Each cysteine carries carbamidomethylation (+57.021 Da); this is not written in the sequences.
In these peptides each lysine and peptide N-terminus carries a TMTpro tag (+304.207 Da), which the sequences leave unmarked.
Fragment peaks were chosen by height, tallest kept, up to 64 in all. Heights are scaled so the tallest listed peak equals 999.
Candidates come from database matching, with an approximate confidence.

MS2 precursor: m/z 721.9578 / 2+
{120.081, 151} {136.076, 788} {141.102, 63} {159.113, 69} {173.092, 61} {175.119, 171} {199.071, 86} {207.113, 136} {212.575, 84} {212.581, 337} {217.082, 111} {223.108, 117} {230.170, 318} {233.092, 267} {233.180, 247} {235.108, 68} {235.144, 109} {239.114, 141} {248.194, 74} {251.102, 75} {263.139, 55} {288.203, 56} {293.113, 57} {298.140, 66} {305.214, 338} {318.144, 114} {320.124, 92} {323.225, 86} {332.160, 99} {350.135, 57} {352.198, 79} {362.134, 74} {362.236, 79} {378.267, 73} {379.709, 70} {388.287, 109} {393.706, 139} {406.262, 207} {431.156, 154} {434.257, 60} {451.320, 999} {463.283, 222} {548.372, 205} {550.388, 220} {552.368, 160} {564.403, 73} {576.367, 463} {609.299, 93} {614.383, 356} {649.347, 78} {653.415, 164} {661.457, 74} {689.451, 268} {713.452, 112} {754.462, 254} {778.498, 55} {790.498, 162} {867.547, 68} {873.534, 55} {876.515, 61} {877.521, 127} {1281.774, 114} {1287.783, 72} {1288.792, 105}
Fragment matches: 451.320 = y_1; 576.367 = b_3; 305.214 = intact tag; 689.451 = b_4; 754.462 = y_4; 463.283 = b_2; 406.262 = b_1; 548.372 = a_3; 653.415 = y_3; 790.498 = b_5; 552.368 = y_2; 661.457 = a_4; 378.267 = a_1; 867.547 = y_5; 873.534 = b_6-H2O
Proposed peptide: TGLITTTK (very strong)
Formula: C52[13C]14H117N11[15N]4O19; Theoretical neutral mass: 1441.9001 Da; Mass error: +0.6 ppm; Explained intensity: 37%; Bond coverage: 7 of 7; From protein: Protocadherin Fat 2 (Fat2, O88277); Protein positions: 412-419; Taxon: Rattus norvegicus; Neutral mass: 1441.901 Da; Residues whose order the peaks leave open: none

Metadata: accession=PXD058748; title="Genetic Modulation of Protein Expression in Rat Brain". The origin of the sample is Rattus norvegicus. Conditions of this sample: material: whole brain. Digest: trypsin. Setup: Orbitrap Fusion, HCD.